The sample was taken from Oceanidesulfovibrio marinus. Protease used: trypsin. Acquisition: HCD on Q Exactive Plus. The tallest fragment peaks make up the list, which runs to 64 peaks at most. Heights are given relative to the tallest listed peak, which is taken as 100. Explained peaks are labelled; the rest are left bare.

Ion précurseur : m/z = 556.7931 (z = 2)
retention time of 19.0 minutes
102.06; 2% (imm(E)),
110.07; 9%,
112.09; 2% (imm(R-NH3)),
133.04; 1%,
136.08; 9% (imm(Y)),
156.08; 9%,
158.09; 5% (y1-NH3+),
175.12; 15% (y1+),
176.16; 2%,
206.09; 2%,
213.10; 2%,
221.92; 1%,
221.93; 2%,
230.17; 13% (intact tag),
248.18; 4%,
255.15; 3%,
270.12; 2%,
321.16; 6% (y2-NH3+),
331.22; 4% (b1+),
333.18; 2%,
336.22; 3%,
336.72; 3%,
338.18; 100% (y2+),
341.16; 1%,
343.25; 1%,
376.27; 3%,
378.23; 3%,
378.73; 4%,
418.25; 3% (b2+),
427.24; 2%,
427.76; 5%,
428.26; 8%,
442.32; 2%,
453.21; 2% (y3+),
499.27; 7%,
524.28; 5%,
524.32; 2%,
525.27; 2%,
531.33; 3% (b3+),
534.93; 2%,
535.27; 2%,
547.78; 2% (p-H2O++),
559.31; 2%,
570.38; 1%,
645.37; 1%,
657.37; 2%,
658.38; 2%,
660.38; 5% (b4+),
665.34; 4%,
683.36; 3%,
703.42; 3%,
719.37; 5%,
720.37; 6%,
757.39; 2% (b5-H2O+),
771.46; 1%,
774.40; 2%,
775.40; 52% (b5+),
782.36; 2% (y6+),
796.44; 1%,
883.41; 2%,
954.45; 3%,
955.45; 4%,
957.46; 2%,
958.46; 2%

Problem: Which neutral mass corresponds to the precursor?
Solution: The expression (m/z − 1.00728) × 2 evaluates to 1111.572 Da.

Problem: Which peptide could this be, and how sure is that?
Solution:
* [TMT6plex]-TSLEDYR (99%)

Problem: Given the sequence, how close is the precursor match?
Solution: Expected m/z 556.7929; deviation +0.4 ppm.

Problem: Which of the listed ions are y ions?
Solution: y1, y2, y3 and y6.

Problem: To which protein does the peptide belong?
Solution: histidine kinase (E8L03_15280, A0ABX6NJK1), residues 112 to 118; the same sequence is also encoded elsewhere (other genes: 1).

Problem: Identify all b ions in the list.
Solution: b1, b2, b3, b4 and b5.